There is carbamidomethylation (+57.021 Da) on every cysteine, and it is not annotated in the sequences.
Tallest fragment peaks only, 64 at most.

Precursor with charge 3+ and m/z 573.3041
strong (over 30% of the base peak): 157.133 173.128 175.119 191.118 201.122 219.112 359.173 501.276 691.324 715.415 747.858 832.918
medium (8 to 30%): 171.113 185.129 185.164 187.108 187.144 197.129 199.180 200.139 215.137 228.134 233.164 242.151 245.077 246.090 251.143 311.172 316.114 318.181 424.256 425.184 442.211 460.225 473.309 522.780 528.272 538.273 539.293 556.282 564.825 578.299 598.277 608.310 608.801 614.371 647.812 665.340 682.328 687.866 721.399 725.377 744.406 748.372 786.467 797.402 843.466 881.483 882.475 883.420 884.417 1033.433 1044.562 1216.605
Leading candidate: LAEDVVTFQTLPTQR 99%
Elemental formula: C76H124N20O25 | Calculated monoisotopic mass: 1716.9046 Da | Error: -8.2 ppm | Residues whose order the peaks leave open: L1-A2, E3-V5, V6-F8, P12-Q14
Fragment assignments:
157.13: a2
175.12: y1
185.13: b2
251.14: y4(2+)
316.11: int. AED
501.28: y4
528.27: b5
614.37: y5
715.42: y6
843.47: y7

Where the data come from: Derived from Cricetulus griseus. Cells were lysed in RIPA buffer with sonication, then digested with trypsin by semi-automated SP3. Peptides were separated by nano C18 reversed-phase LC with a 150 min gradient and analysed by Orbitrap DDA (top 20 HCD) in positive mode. Protein digestion was performed with trypsin. Instrument: Orbitrap Eclipse (fragmentation by HCD).